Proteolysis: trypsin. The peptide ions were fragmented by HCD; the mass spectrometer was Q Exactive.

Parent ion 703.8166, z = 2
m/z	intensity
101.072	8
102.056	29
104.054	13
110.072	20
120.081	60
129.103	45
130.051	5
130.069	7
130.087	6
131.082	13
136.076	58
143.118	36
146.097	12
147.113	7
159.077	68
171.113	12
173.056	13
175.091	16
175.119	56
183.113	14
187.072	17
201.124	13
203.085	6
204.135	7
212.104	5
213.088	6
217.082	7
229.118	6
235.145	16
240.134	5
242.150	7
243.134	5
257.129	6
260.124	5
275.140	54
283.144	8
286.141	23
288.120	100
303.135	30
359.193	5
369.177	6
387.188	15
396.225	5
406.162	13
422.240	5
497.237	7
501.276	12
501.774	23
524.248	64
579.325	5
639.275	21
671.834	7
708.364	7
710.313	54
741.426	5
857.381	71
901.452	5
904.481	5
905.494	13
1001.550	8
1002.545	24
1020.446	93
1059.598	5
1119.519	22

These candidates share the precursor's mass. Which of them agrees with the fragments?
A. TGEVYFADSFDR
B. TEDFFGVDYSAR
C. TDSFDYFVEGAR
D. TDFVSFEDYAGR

Chosen: A (TGEVYFADSFDR). Totals of matched b and y ions: 10 for A, 1 for B, 2 for C and 4 for D.

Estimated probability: 99%
Annotated peaks: 288.12 b3, 1020.45 y8, 857.38 y7, 159.08 b2, 524.25 y4, 120.08 immonium F, 136.08 immonium Y, 175.12 y1, 710.31 y6, 102.06 immonium E, 286.14 internal GEV, 1119.52 y9, 639.28 y5, 187.07 internal GE, 387.19 b4, 201.12 internal EV-CO, 131.08 a2, 229.12 internal EV, 369.18 b4-H2O, 260.12 a3, 359.19 a4